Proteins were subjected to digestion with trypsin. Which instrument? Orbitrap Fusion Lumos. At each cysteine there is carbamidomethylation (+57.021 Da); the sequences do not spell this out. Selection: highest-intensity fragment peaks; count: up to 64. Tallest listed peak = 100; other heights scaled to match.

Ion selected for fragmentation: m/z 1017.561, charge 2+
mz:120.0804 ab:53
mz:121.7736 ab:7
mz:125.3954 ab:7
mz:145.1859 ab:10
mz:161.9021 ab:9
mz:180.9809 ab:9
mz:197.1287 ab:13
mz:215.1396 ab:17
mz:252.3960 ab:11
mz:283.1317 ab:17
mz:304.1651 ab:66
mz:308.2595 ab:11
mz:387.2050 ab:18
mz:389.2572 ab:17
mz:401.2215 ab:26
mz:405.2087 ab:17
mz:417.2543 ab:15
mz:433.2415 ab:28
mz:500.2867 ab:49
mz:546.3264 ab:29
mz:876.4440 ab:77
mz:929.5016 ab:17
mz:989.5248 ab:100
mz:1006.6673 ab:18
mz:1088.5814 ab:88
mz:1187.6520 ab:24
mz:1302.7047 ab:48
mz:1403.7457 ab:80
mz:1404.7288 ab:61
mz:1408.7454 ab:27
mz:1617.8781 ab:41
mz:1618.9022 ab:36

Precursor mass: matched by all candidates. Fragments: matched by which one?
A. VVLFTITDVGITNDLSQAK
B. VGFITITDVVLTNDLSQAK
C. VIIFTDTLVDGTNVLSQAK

Answer B: VGFITITDVVLTNDLSQAK.

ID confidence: 99%
Peak annotations:
989.52  y(9)
1088.58  y(10)
1403.75  y(13)
876.44  y(8)
304.17  b(3)
120.08  F immonium
500.29  b(5)-H2O
1302.70  y(12)
1617.88  y(15)
546.33  y(5)
433.24  y(4)
1187.65  y(11)
389.26  a(4)
215.14  internal IT
417.25  b(4)
197.13  internal IT-H2O